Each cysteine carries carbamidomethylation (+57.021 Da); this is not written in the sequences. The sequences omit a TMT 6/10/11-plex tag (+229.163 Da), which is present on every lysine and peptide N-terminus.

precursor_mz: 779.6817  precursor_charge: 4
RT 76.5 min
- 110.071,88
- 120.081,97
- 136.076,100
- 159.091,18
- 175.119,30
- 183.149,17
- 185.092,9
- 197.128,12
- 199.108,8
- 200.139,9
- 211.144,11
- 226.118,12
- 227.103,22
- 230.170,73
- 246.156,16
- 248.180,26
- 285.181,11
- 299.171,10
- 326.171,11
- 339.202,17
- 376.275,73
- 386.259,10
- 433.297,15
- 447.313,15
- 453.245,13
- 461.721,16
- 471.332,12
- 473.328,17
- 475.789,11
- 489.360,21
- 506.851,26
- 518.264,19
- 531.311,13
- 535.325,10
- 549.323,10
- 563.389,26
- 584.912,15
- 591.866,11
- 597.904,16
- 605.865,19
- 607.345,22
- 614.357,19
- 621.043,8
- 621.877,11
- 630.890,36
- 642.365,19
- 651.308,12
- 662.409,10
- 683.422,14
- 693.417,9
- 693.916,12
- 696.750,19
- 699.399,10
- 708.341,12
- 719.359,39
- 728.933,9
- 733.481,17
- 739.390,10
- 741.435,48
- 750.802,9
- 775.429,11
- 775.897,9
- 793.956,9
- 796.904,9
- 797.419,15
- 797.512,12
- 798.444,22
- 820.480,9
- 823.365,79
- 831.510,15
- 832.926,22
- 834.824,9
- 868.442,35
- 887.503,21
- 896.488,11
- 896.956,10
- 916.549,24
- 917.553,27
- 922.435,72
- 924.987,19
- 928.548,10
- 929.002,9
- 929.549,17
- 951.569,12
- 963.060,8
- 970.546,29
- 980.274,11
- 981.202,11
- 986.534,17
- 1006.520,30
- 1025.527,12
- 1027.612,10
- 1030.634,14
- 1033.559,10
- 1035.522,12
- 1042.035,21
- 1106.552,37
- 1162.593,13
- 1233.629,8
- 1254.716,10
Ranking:
1. SFKEFLLSLDDSVDETEAVKR 90%
Matched intensity: 17%
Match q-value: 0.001
Peak identities:
immonium F	120.081
y1	175.119
cleaved tag	230.170
b4^2+	475.789
y7^2+	531.311
b5^2+	549.323
b6^2+	605.865
b7^2+	662.409
y11^2+	739.390
precursor-NH3^4+	775.429
y12^2+	796.904
y5	831.510
y14^2+	896.956
b13^2+	970.546
b20^3+	981.202

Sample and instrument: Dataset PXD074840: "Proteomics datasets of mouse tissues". The specimen is from Mus musculus. Tissue-resolved proteome and N-glycoproteome atlas of adult male and female C57BL/6N mice across many tissues. Each tissue was analysed as a TMT 11-plex set of five males and five females plus a pooled reference. The protein sample was treated with trypsin for digestion. Instrument: Orbitrap Exploris 240, HCD.